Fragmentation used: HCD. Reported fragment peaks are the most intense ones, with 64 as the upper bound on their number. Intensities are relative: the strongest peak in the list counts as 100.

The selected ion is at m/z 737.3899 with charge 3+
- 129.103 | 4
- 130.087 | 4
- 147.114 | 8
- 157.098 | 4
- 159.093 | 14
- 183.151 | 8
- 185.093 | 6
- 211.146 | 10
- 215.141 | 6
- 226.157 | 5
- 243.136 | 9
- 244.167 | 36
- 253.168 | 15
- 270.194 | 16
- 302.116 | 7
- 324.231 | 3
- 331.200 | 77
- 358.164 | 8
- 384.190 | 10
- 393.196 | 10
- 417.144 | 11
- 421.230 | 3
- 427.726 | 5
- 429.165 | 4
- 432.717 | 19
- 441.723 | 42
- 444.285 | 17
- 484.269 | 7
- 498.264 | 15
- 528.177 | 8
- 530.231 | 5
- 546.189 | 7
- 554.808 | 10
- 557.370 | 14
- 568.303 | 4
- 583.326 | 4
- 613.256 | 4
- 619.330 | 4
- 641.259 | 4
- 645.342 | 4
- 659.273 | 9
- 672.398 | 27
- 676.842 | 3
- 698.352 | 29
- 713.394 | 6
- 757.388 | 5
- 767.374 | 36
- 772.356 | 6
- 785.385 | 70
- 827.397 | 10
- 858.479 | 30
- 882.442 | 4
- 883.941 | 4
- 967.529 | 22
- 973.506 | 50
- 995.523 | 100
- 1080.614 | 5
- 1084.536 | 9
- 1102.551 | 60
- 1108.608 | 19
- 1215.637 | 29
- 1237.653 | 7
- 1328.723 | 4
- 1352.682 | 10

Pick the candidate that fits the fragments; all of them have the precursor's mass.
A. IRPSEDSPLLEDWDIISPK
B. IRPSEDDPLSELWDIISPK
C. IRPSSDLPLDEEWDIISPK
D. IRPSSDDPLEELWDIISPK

A
Match counts for b and y ions: 29 for A, 14 for B, 12 for C and 12 for D.

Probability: 0.99
Peak labels: 147.114 [y1], 244.167 [y2], 331.200 [y3], 444.285 [y4], 557.370 [y5], 672.398 [y6], 858.479 [y7], 973.506 [y8], 1102.551 [y9], 1215.637 [y10], 1328.723 [y11], 713.394 [y12++], 270.194 [b2], 583.326 [b5], 698.352 [b6], 785.385 [b7], 393.196 [b7++], 882.442 [b8], 441.723 [b8++], 995.523 [b9], 498.264 [b9++], 1108.608 [b10], 554.808 [b10++], 1237.653 [b11], 619.330 [b11++], 1352.682 [b12], 676.842 [b12++], 827.397 [b14++], 883.941 [b15++], 129.103 [y1-H2O], 130.087 [y1-NH3], 226.157 [y2-H2O], 157.098 [y3-H2O++], 421.230 [y7-NH3++], 1084.536 [y9-H2O], 253.168 [b2-NH3], 767.374 [b7-H2O], 384.190 [b7-H2O++], 432.717 [b8-H2O++], 757.388 [a7], 967.529 [a9], 1080.614 [a10], 183.151 [int. PL-CO], 185.093 [int. PS], 211.146 [int. PL], 215.141 [int. LE-CO], 243.136 [int. LE], 302.116 [int. DW], 324.231 [int. PLL], 358.164 [int. LED], 417.144 [int. DWD], 429.165 [int. PSED], 530.231 [int. DWDI], 546.189 [int. EDWD], 568.303 [int. PLLED], 613.256 [int. PSEDSP], 159.093 [imm(W)]